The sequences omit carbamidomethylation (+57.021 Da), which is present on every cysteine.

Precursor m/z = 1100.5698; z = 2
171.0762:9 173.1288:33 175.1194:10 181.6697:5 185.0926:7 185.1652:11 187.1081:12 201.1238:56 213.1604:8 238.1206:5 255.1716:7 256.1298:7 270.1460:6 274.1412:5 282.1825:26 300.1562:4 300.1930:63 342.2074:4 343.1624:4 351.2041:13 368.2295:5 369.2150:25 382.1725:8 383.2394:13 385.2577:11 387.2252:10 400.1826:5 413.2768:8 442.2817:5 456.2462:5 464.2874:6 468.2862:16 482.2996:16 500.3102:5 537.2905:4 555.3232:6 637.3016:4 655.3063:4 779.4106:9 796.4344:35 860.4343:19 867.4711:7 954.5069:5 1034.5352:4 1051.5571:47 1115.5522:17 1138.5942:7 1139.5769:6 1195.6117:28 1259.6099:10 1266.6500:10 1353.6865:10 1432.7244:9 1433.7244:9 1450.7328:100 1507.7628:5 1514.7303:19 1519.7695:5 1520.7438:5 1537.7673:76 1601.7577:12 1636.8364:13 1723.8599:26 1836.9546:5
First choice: SIVISVSPSAGSPSAP[Oxidation]GSSMPIR, probable / SIVISVSPSAGSPSAPGSSM[Oxidation]PIR, outside chance
Localization is not certain.
Modified residues: oxidation on P16 | Chemical formula: C93H158N26O33S | Error: +2.1 ppm | Intensity explained: 36% | Bond coverage: 11 of 22 | From protein: Basement membrane-specific heparan sulfate proteoglycan core protein (HSPG2, P98160) | Species: Homo sapiens | Neutral mass: 2199.125 Da | Peptide ends: one end was not made by the enzyme | Residues whose order the peaks leave open: S1-I2, P8-A10, G11-S12, P13-A15, P16-M20, P21-I22
Marked peaks for the leading candidate:
173.1288 → a2
175.1194 → y1
201.1238 → b2
238.1206 → internal PSA-H2O
256.1298 → internal PSA
274.1412 → internal SVS
282.1825 → b3-H2O
300.1930 → b3
343.1624 → internal SPSA
368.2295 → y3-NH3
385.2577 → y3
387.2252 → internal ISVS
400.1826 → internal PSAGS
413.2768 → b4
482.2996 → b5-H2O
500.3102 → b5
860.4343 → y8
1115.5522 → y11
1259.6099 → y13
1514.7303 → y16
1601.7577 → y17

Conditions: Taxonomy: Homo sapiens. Conditions of this sample: material: decellularized lung tissue. Digested with trypsin. MS2 spectra: HCD, acquired on Orbitrap Fusion Lumos.